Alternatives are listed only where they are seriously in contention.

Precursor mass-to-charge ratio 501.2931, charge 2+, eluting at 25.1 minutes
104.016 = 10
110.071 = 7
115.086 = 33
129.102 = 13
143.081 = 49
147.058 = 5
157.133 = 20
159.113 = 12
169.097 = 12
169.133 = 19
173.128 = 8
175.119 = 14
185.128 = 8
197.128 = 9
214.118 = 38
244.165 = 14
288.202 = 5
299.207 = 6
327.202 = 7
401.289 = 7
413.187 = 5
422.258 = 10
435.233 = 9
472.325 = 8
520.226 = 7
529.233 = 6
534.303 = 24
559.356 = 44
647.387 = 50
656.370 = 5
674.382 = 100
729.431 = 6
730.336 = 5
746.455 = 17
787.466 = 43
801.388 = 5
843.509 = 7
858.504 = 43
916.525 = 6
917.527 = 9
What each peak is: y3 at 435.233, y4 at 534.303, y5 at 647.387, y6 at 746.455, y7 at 843.509, y7^2+ at 422.258, y6-NH3 at 729.431
Likeliest peptide: TGPVLVYRP (0.95)
Formula: C47H76N12O12 | Calculated mass: 1000.5706 Da | Error: +1.1 ppm | Intensity explained: 17% | Protein: cysteine desulfurase (Amuc_0470, B2UNT8) | Observed mass: 1000.572 Da
Probably mixed in: AAALDSALIR/2 at m/z 500.79, with b2 at 143.081, y1 at 175.119, b3 at 214.118, y2 at 288.202, b4 at 327.202, y3 at 401.289, y4 at 472.325, y5 at 559.356, y6 at 674.382, y7 at 787.466, y8 at 858.504

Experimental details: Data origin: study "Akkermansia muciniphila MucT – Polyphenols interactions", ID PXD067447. The biological source of the sample is Akkermansia muciniphila ATCC BAA-835. Conditions of this sample: strain: MucT (ATCC BAA-835); material: cells; medium: basal medium; treatment: vehicle control; time: 21 h. enzyme=trypsin. Acquisition: HCD on Orbitrap Exploris 480.